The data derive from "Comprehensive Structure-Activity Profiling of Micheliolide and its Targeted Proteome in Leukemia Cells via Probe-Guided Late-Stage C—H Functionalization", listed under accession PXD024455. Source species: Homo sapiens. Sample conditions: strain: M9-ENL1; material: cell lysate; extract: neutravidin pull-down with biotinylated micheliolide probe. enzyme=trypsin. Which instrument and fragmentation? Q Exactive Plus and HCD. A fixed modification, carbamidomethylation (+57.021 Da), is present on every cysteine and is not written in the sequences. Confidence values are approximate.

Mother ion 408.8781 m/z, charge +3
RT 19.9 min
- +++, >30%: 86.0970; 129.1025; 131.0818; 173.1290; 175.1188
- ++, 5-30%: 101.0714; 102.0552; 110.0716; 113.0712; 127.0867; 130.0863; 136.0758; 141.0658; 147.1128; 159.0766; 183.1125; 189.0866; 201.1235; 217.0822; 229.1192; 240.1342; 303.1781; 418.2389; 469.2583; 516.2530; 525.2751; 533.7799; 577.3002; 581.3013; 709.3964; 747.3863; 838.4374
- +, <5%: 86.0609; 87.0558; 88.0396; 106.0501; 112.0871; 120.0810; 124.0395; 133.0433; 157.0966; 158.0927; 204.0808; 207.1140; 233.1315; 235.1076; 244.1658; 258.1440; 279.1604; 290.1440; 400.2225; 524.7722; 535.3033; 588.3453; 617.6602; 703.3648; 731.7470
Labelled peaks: 175.1188 y_1 | 290.1440 y_2 | 418.2389 y_3 | 581.3013 y_4 | 709.3964 y_5 | 838.4374 y_6 | 469.2583 y_7 2+ | 533.7799 y_8 2+ | 577.3002 y_9 2+ | 159.0766 b_2 | 158.0927 y_1-NH3 | 400.2225 y_3-H2O | 524.7722 y_8-H2O 2+ | 141.0658 b_2-H2O | 131.0818 a_2 | 88.0396 immonium D | 102.0552 immonium E | 112.0871 immonium R-NH3 | 136.0758 immonium Y
Sequence: ASEVEKYKDR (0.99)
Mods: none | Calculated mass: 1223.6146 Da | Mass error: -1.7 ppm | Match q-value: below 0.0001 | Protein match: Schlafen family member 5 (SLFN5, Q08AF3) | Residues: 797-806 | Taxon: Homo sapiens